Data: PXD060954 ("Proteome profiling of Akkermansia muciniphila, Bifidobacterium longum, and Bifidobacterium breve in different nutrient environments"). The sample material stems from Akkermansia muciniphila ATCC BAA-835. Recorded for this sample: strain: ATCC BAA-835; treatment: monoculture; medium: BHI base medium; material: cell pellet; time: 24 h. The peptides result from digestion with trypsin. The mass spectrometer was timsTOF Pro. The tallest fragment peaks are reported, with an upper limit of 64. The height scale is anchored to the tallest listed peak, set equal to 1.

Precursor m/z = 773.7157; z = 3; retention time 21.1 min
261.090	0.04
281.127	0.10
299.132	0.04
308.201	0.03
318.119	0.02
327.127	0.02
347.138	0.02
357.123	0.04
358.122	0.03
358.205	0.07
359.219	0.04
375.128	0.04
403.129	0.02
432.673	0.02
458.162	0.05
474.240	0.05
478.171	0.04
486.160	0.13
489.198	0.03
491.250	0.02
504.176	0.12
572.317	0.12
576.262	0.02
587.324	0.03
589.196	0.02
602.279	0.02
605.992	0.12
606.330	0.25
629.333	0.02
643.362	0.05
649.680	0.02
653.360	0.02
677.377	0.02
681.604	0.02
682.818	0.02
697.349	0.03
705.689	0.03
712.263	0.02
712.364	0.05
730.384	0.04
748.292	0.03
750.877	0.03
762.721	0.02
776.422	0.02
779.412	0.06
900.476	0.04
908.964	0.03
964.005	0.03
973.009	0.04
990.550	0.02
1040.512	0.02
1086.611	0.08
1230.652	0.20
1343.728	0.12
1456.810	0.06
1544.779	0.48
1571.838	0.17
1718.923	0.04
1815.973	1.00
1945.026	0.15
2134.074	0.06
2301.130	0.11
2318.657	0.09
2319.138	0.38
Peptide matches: {"EGGMEPFDIISGPPIHGNIPNK": "very high"}
Chemical formula: C103H159N27O32S
Calculated monoisotopic mass: 2318.1365 Da
Mass error: -4.8 ppm
Explained intensity: 58%
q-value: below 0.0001
Protein match: Uncharacterized protein (Amuc_1099, B2UR40)
Position in protein: 92-113
Observed mass: 2318.125 Da
Ion assignments:
m/z 358.21: y3
m/z 779.41: y7
m/z 1086.61: y10
m/z 572.32: y11^2
m/z 1230.65: y12
m/z 1343.73: y13
m/z 1456.81: y14
m/z 1571.84: y15
m/z 1718.92: y16
m/z 1815.97: y17
m/z 1945.03: y18
m/z 973.01: y18^2
m/z 375.13: b4
m/z 504.18: b5
m/z 748.29: b7
m/z 964.01: y18-H2O^2
m/z 357.12: b4-H2O
m/z 486.16: b5-H2O
m/z 347.14: a4
m/z 2319.14: parent
m/z 261.09: internal ME
m/z 489.20: internal EPFD